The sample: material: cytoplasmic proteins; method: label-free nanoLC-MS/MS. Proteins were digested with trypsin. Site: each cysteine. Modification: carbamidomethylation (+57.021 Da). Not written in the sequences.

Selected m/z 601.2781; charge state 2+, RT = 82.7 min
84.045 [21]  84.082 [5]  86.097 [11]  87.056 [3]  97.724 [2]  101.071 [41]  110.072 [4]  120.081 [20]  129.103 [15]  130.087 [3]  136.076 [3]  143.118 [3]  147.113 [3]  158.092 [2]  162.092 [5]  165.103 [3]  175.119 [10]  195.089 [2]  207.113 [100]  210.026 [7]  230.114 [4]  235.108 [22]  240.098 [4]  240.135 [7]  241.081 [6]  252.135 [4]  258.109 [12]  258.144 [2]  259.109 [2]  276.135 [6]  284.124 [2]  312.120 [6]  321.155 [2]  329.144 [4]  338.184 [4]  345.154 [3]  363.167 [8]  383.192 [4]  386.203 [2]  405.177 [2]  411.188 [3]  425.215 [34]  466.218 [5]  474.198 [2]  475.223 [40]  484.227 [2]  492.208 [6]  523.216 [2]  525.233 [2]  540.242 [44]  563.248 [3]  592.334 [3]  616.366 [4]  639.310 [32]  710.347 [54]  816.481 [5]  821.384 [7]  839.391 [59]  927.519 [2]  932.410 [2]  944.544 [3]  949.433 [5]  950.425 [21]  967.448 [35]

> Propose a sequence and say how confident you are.
  SFQEAVDSYR (prob. 99%)

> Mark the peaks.
175.119 (y1); 338.184 (y2); 425.215 (y3); 540.242 (y4); 639.310 (y5); 710.347 (y6); 839.391 (y7); 967.448 (y8); 484.227 (y8²⁺); 235.108 (b2); 363.167 (b3); 492.208 (b4); 563.248 (b5); 158.092 (y1-NH3); 321.155 (y2-NH3); 523.216 (y4-NH3); 821.384 (y7-H2O); 949.433 (y8-H2O); 950.425 (y8-NH3); 475.223 (y8-H2O²⁺); 345.154 (b3-H2O); 474.198 (b4-H2O); 207.113 (a2); 230.114 (internal QE-CO); 240.098 (internal QE-H2O); 258.109 (internal QE); 276.135 (internal FQ); 329.144 (internal QEA); 405.177 (internal FQE); 84.045 (Imm-E-H2O); 101.071 (Imm-Q); 120.081 (Imm-F); 136.076 (Imm-Y)
Apparently also in the isolation window: EKQSIIDQIK (2+), giving 147.113 (y1); 258.144 (b2); 386.203 (b3); 616.366 (y5); 816.481 (y7); 944.544 (y8)